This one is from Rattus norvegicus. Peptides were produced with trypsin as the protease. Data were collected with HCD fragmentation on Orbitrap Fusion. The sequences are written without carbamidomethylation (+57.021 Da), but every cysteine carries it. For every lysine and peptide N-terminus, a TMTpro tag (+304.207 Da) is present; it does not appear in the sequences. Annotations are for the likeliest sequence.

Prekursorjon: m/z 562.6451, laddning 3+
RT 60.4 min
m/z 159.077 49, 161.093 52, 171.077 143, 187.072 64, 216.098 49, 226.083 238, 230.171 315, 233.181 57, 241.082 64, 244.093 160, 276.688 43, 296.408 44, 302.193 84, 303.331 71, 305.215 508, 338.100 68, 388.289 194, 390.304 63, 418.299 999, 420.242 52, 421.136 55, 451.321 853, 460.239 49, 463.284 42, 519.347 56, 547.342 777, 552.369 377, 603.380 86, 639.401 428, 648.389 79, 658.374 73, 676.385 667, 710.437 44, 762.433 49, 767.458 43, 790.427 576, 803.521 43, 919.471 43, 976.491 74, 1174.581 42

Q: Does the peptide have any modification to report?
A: None.

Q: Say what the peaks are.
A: y1 +K = 451.321 | y2 +T = 552.369 | y2(2+) = 276.688 | y3 +S = 639.401 | y4 +A = 710.437 | y5 +G = 767.458 | b1 +L = 418.299 | b2 +E = 547.342 | b3 +E = 676.385 | b4 +N = 790.427 | b5 +E = 919.471 | b6 +G = 976.491 | b3-H2O = 658.374 | a1 = 390.304 | a2 = 519.347 | a3 = 648.389 | a4 = 762.433 | internal AS = 159.077 | internal EG = 187.072 | internal GAS = 216.098 | internal EN-H2O = 226.083 | internal EN = 244.093 | whole tag = 305.215

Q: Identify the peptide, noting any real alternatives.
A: LEENEGASTK, near certain, 99%

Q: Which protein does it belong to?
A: SUMO-activating enzyme subunit 2 (Uba2, B1WC32), residues 613 to 622.

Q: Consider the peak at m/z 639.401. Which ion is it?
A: At m/z 639.401: y3, corresponding to the last 3 residues (STK), charge 1+.